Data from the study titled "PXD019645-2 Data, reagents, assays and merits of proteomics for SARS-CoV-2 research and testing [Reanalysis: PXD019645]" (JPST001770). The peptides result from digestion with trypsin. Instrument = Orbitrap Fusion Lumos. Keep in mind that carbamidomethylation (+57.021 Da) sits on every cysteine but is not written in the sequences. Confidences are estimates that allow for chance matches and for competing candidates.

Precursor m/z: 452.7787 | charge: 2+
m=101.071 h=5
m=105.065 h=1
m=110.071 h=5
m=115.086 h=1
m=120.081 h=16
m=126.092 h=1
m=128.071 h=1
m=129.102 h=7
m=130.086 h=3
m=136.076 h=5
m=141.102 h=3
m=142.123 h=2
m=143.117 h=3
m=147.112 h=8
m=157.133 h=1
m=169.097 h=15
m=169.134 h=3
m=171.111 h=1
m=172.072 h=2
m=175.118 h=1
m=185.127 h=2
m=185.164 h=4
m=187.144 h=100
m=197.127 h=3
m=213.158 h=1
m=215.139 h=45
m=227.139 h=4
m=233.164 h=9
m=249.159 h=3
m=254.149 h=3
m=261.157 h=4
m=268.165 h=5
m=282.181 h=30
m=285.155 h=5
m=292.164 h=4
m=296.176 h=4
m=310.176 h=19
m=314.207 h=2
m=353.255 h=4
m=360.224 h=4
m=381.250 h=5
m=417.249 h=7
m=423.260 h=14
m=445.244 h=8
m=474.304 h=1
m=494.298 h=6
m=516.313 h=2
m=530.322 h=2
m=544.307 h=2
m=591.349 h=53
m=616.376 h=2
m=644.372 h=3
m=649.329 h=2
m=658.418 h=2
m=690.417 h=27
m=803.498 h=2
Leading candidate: TLVPALYK
Confidence: 99%
Theoretical neutral mass: 903.5430 Da | Precursor error: -0.1 ppm | Share of listed intensity explained: 78% | Measured neutral mass: 903.543 Da
Identified fragments: 129.102: y1-H2O; 130.086: y1-NH3; 136.076: imm(Y); 141.102: int PA-CO; 147.112: y1; 157.133: int AL-CO; 169.097: int PA; 185.127: int AL; 185.164: int LV-CO; 187.144: a2; 197.127: b2-H2O; 213.158: int LV; 215.139: b2; 268.165: int VPA; 282.181: int PAL; 292.164: y2-H2O; 296.176: y5++; 310.176: y2; 314.207: b3; 381.250: int LVPA; 423.260: y3; 445.244: int PALY; 494.298: y4; 591.349: y5; 690.417: y6; 803.498: y7